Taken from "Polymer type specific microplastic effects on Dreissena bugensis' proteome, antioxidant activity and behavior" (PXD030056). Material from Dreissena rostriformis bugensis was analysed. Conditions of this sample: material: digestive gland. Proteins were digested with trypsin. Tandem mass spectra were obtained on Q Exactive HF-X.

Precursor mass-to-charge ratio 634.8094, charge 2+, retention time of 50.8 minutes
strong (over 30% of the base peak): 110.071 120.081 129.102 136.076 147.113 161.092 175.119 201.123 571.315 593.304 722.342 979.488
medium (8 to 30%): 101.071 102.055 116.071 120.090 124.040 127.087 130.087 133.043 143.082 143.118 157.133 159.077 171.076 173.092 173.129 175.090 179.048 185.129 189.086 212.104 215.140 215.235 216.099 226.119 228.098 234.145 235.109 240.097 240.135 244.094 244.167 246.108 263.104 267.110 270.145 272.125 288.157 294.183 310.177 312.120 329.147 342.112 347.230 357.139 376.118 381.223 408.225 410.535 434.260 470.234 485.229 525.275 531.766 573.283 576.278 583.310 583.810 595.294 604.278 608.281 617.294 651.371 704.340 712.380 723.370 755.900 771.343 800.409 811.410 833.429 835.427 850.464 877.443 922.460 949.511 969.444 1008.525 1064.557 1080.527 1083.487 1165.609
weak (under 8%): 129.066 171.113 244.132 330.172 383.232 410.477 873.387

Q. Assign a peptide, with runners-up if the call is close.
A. STTGSLEGQNFK [very strong, 99%]

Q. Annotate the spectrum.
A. y1 +K 147.113 | y2 +F 294.183 | y3 +N 408.225 | y5 +GQ 593.304 | y6 +E 722.342 | y7 +L 835.427 | y8 +S 922.460 | y9 +G 979.488 | y10 +T 1080.527 | b2 +ST 189.086 | y1-H2O 129.102 | y1-NH3 130.087 | y5-NH3 576.278 | y6-H2O 704.340 | y10-H2O 2+ 531.766 | b2-H2O 171.076 | b3-H2O 272.125 | b4-H2O 329.147 | a2 161.092 | int(TGS-H2O) 228.098 | int(TGS) 246.108 | imm(Q) 101.071 | imm(E) 102.055 | imm(F) 120.081

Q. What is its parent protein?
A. Peptidase C1A papain C-terminal domain-containing protein (DPMN_033259, A0A9D4M5E5, Dreissena polymorpha), residues 14 to 25; number of other genes with the same peptide: 1.

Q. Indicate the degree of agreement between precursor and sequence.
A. -0.2 ppm, based on a calculated m/z of 634.8095.